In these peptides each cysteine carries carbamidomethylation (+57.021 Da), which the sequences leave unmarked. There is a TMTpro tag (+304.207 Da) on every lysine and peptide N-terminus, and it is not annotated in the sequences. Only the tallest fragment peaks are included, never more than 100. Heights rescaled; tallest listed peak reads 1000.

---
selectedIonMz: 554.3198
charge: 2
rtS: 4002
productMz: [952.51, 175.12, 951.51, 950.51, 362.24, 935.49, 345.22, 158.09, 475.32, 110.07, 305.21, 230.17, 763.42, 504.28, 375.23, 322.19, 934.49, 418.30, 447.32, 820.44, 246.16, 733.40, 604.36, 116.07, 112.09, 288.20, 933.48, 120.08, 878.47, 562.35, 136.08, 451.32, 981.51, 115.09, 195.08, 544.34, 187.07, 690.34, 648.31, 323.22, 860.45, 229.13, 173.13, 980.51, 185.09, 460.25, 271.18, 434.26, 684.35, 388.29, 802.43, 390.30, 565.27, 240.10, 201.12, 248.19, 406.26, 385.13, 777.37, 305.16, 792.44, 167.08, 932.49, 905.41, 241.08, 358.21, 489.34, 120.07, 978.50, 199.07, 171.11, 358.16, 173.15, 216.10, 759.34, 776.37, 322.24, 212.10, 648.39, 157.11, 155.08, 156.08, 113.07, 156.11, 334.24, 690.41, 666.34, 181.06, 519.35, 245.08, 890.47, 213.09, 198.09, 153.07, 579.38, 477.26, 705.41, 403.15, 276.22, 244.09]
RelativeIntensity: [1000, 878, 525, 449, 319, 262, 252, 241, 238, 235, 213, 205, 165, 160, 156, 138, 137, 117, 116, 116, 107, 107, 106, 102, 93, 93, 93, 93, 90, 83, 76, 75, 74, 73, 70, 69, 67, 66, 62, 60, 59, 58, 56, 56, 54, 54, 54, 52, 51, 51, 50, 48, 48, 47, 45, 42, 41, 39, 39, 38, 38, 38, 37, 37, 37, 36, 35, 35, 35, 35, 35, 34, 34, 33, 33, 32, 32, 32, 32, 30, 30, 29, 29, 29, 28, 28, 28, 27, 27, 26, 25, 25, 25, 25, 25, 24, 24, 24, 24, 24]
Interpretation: GIEESLR (prob. 45%); else LGEESIR (prob. 35%)
Different peptides fit this precursor.
Observed mass: 1106.625 Da
Fragment assignments under the best match:
ion	m/z
R-NH3 immonium	112.09
y1-H2O	157.11
y1-NH3	158.09
y1	175.12
y2-NH3	271.18
y2	288.20
whole tag	305.21
a1	334.24
y3-NH3	358.21
b1	362.24
y3	375.23
a2	447.32
b2	475.32
y4	504.28
b3	604.36
a4	705.41
b4	733.40
a5	792.44
b5-H2O	802.43
b5	820.44

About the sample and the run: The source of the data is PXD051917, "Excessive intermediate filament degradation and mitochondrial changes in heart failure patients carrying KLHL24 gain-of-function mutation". Organism of origin: Homo sapiens. Enzyme used for proteolysis: trypsin. MS2 spectra: HCD, acquired on Orbitrap Exploris 480.